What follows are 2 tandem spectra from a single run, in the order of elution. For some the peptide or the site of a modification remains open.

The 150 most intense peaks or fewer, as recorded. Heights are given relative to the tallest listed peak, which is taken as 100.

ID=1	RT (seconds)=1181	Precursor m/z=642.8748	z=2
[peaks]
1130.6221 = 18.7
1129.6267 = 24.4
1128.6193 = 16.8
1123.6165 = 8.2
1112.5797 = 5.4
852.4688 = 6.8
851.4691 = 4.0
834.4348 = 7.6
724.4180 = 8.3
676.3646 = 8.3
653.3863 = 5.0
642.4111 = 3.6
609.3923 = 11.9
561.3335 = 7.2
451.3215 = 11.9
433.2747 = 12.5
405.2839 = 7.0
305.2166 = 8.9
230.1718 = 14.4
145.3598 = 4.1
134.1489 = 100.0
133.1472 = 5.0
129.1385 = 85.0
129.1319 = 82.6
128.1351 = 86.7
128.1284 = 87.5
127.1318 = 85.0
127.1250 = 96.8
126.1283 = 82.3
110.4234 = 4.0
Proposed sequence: [+304.2071]-QAGDSAK[+304.2071], 0.75
Fragment assignments: reporter 126.13; reporter 127.13; reporter 127.13; reporter 128.13; reporter 128.14; reporter 129.13; reporter 129.14; reporter 133.15; reporter 134.15; intact tag 305.22; a1 405.28; b1 433.27; y1 451.32; b3 561.33; y3 609.39; b4 676.36; y4 724.42; b6 834.43

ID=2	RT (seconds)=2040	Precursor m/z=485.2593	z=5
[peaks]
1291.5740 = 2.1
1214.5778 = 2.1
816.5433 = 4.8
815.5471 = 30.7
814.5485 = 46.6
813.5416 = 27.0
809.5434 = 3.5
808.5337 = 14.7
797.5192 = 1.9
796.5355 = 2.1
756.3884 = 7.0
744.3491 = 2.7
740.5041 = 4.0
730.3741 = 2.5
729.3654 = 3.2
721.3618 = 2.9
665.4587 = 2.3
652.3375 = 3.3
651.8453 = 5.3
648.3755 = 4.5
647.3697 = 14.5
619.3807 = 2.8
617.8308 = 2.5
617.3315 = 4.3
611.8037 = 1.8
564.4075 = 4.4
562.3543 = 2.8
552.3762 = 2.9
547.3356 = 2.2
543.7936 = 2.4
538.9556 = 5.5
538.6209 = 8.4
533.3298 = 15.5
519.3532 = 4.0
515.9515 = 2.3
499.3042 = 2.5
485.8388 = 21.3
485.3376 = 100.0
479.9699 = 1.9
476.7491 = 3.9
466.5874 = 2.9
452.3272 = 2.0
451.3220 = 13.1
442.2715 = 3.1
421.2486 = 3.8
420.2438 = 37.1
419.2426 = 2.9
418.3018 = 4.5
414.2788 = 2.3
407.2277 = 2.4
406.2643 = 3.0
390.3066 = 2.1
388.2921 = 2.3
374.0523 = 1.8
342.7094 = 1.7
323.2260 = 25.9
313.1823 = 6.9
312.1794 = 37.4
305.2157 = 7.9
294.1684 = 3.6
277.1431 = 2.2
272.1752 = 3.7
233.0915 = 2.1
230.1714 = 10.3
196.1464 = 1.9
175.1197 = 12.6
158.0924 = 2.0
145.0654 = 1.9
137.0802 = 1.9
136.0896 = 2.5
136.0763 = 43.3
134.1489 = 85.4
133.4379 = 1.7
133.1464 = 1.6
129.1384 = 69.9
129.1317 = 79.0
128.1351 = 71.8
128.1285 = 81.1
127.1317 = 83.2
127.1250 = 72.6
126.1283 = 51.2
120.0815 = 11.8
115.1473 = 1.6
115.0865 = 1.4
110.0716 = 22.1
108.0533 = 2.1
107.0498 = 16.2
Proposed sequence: no peptide assigned

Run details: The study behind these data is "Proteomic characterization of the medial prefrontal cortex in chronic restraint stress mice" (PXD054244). Taxonomy: Mus musculus. Recorded for this sample: material: medial prefrontal cortex. The digesting enzyme was trypsin. Measured on Orbitrap Fusion Lumos.